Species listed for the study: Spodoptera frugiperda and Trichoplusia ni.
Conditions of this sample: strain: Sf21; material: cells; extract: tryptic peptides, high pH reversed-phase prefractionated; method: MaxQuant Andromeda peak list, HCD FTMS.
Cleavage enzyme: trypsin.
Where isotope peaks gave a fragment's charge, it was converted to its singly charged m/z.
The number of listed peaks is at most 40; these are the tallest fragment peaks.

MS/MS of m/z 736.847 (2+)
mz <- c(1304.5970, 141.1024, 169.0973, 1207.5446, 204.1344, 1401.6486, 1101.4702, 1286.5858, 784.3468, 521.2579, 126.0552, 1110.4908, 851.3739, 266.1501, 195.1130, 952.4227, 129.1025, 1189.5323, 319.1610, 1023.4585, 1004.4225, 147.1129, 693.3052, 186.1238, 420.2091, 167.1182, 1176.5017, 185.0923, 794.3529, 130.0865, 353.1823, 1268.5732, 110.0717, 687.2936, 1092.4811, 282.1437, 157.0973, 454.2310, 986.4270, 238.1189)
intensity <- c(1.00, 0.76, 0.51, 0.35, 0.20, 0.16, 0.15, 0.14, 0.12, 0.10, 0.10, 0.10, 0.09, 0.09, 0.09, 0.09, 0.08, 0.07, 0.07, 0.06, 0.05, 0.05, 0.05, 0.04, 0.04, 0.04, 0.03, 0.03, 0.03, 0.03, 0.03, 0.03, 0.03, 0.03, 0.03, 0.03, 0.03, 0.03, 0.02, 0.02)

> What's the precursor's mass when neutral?
1471.679 Da; that is (m/z − 1.00728) times 2.

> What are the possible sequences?
APPPSATGTGDTTDGK - secure

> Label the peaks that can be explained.
y1-18 = 129.1025, y1-17 = 130.0865, a2 = 141.1024, y1 = 147.1129, PS-28 internal = 157.0973, PP-28 internal = 167.1182, b2 = 169.0973, PS internal = 185.0923, y2-18 = 186.1238, PP internal = 195.1130, y2 = 204.1344, b3 = 266.1501, PPS internal = 282.1437, y3 = 319.1610, PPSA internal = 353.1823, y4 = 420.2091, PPSAT internal = 454.2310, y5 = 521.2579, y7 = 693.3052, y8 = 794.3529, y9 = 851.3739, y11 = 1023.4585, y12-18 = 1092.4811, y12 = 1110.4908, y13-18 = 1189.5323, y13 = 1207.5446, y14-18 = 1286.5858, y14 = 1304.5970, y15 = 1401.6486

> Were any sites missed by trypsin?
Missed sites: 0.

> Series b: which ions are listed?
b2 and b3.

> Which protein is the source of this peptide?
Uncharacterized protein LOC118274238 isoform X1 (LOC118274238, A0A9R0DBV8, Spodoptera frugiperda), residues 221 to 236.